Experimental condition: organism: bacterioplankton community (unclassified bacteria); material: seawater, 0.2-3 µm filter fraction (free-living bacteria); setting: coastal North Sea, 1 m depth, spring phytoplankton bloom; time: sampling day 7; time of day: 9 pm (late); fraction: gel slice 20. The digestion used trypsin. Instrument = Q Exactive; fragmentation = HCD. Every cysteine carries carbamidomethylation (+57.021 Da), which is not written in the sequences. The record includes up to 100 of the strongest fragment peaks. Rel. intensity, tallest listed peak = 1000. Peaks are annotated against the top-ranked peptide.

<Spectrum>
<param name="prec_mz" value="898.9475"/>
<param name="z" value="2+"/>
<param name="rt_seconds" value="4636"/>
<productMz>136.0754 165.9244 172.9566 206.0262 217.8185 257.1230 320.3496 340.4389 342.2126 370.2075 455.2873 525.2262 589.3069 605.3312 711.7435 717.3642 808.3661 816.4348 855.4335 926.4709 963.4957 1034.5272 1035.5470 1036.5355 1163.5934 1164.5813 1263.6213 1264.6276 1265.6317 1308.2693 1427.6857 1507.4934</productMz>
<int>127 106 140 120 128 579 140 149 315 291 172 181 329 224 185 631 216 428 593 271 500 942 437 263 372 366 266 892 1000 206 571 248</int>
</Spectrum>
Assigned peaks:
y(5): 589.3069
y(6) +Q: 717.3642
y(7) +V: 816.4348
y(8) +F: 963.4957
y(9) +A: 1034.5272
y(10) +Q[+0.9840]: 1163.5934
y(11) +T: 1264.6276
y(12) +Y: 1427.6857
b(3) +AAN: 257.1230
b(4) +L: 370.2075
a(4): 342.2126
immonium Y: 136.0754
y(11) iso1: 1265.6317
Call: AANLYTQ[+0.9840]AFVQNTQAR
Confidence: 99%
Alternatives: none close
Formula: C78H121N23O26
Calculated mass: 1795.8853 Da
Precursor error: -2.7 ppm
Explained intensity: 61%
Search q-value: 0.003